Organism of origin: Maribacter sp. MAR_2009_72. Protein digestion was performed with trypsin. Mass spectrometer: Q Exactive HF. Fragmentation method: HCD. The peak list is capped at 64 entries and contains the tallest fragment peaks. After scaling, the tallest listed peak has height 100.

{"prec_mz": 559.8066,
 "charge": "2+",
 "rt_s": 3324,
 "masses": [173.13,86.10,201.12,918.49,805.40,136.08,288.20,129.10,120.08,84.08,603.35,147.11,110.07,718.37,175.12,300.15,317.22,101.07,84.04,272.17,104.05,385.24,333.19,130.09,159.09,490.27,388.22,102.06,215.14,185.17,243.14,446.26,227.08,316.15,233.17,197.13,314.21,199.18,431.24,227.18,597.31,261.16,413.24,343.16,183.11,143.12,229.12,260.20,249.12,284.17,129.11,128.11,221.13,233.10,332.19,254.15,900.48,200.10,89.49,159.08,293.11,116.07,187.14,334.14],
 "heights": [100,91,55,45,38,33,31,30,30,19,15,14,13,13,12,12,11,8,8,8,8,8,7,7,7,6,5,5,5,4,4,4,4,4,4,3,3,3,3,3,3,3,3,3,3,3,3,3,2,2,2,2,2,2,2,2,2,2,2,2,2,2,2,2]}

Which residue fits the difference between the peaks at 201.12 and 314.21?
A residue mass of 113.08, that of leucine or isoleucine (L/I), matches the observed gap of 113.09.

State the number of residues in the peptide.
10 amino acid residues.

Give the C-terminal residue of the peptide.
Arginine, R.

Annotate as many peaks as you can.
175.12: y1+ +R, 288.20: y2+ +L, 490.27: y4+ +SD, 603.35: y5+ +L, 718.37: y6+ +D, 805.40: y7+ +S, 918.49: y8+ +I, 201.12: b2+ +TV, 314.21: b3+ +I, 900.48: y8-H2O+, 183.11: b2-H2O+, 173.13: a2+, 229.12: int(DL), 316.15: int(ISD), 86.10: imm. L/I, 129.11: imm. R

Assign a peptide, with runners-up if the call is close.
TVISDLSDLR - 99%

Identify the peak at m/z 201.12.
For m/z 201.12, the assignment is b2+: the first 2 residues (TV), charge 1+.

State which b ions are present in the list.
b2 and b3.

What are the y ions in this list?
y1, y2, y4, y5, y6, y7 and y8.

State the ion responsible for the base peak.
Peak m/z 173.13 -> a2+: the first 2 residues (TV), charge 1+, minus CO.